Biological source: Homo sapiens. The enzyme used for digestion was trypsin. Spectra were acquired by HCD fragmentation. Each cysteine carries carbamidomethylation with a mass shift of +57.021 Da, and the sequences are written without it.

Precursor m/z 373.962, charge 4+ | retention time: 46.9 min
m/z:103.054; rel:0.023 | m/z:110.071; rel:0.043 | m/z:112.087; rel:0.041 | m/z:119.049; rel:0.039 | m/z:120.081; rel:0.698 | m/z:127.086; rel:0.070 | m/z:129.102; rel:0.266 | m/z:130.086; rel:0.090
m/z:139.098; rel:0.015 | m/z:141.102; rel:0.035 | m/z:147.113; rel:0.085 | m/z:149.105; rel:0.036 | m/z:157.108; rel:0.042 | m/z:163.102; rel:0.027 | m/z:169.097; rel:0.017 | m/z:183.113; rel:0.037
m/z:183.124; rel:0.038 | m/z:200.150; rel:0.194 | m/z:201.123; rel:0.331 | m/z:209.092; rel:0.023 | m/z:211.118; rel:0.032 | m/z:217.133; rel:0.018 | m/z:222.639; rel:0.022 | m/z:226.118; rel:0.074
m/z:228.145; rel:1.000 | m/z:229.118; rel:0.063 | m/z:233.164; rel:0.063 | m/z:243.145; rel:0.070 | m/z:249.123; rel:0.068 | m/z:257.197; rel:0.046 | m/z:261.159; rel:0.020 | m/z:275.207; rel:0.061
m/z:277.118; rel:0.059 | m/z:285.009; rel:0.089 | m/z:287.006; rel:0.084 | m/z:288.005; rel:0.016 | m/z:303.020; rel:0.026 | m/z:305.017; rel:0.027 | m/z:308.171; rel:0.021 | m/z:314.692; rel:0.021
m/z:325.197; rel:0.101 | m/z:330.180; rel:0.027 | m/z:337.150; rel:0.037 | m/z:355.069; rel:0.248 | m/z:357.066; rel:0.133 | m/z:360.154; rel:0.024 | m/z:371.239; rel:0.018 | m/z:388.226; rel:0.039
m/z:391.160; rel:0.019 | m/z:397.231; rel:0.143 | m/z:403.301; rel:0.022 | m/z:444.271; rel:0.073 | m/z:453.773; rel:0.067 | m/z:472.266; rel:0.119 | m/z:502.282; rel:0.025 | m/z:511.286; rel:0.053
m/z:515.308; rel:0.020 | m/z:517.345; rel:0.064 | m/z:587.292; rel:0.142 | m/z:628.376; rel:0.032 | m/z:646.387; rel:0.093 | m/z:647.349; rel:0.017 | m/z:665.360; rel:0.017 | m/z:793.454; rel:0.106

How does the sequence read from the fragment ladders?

The precursor at m/z 373.962 with charge 4+ has a neutral mass of 1491.819 Da.

In the y series, reading runs from the C-terminus and begins at water plus a proton (19.018):
y1 147.113: +128.095 = K
y2 275.207: +128.094 = K
y3 403.301: +128.094 = K
y4 517.345: +114.044 = N
y5 646.387: +129.042 = E
y6 793.454: +147.067 = F
Going from the last y ion to the whole peptide (MH+): 699.37 = an unassigned stretch

b series read N-terminus first; origin at a proton (1.007):
b2 228.145: +227.138 = possibly A + R, or L/I + N, or Q + V (order not shown)
b3 325.197: +97.052 = P
b4 472.266: +147.069 = F
b5 587.292: +115.026 = D

Across the two ladders, b 587.292 to the complement of y 793.454: 113.09 = L/I

The steps fix {227.138}PFDLFENKKK, where a mass stands for residues that they leave open. Read L as L or I.

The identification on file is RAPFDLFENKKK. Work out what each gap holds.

RA accounts for the 227.138 gap (calc. 227.138).
Whole peptide: calculated 1491.820 Da, measured 1491.819.

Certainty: firm
Fragment ions: {"112.087": "immonium R-17", "120.081": "immonium F", "129.102": "y1-18", "130.086": "y1-17", "141.102": "internal AP-28", "147.113": "y1", "163.102": "b3^2", "169.097": "internal AP", "200.150": "a2", "201.123": "internal DL-28", "211.118": "b2-17", "228.145": "b2", "229.118": "internal DL", "233.164": "internal LF-28", "243.145": "internal NK", "249.123": "internal FE-28", "257.197": "y2-18", "261.159": "internal LF", "275.207": "y2", "277.118": "internal FE", "308.171": "b3-17", "314.692": "y5-18^2", "325.197": "b3", "360.154": "internal PFD", "371.239": "internal NKK", "388.226": "y6-18^2", "391.160": "internal FEN", "397.231": "y6^2", "403.301": "y3", "444.271": "a4", "453.773": "y7^2", "472.266": "b4", "502.282": "y8-18^2", "511.286": "y8^2", "517.345": "y4", "587.292": "b5", "628.376": "y5-18", "646.387": "y5", "793.454": "y6"}